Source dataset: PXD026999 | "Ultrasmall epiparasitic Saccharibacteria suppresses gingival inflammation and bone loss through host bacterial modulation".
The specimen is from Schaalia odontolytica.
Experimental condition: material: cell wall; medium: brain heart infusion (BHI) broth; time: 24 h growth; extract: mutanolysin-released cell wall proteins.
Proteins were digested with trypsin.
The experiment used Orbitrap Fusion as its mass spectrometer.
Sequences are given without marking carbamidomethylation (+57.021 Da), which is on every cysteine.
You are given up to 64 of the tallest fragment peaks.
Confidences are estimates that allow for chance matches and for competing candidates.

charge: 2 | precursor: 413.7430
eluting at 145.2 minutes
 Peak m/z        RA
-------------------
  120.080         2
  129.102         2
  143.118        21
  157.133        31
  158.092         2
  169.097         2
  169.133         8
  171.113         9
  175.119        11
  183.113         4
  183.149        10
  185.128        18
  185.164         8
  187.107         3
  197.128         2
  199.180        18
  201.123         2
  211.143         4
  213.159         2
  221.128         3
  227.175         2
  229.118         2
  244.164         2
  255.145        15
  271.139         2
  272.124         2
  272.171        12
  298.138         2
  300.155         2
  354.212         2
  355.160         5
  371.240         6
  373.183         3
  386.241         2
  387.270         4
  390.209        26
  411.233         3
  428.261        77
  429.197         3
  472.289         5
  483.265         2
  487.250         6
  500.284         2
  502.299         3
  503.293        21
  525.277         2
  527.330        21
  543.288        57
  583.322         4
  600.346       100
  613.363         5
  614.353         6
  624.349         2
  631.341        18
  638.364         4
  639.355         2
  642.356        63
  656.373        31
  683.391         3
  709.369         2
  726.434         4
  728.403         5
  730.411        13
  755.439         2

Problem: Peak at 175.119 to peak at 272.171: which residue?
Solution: The two peaks differ by 97.052; this matches proline (P), residue mass 97.053.

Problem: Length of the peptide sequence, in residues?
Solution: 8 residues long.

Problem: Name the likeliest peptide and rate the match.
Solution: ALVDGVPR (99%)

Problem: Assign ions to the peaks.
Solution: 157.133 a2; 158.092 y1-NH3; 169.133 internal VP-CO; 175.119 y1; 185.128 b2; 185.164 internal LV-CO; 197.128 internal VP; 213.159 internal LV; 255.145 y2-NH3; 272.124 internal VDG; 272.171 y2; 354.212 y3-NH3; 371.240 y3; 411.233 y4-NH3; 428.261 y4; 525.277 y5-H2O; 543.288 y5; 624.349 y6-H2O; 642.356 y6; 755.439 y7

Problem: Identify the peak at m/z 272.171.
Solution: The peak at m/z 272.171 belongs to y2, i.e. the last 2 residues (PR), charge 1+.

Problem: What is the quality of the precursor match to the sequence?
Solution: With a calculated m/z of 413.7427, the error comes to +0.7 ppm.

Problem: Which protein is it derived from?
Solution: DNA gyrase subunit A (gyrA, A0A0V8RYX9), residues 349 to 356 (other genes whose proteins hold it: 1).

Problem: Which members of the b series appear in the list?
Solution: b2.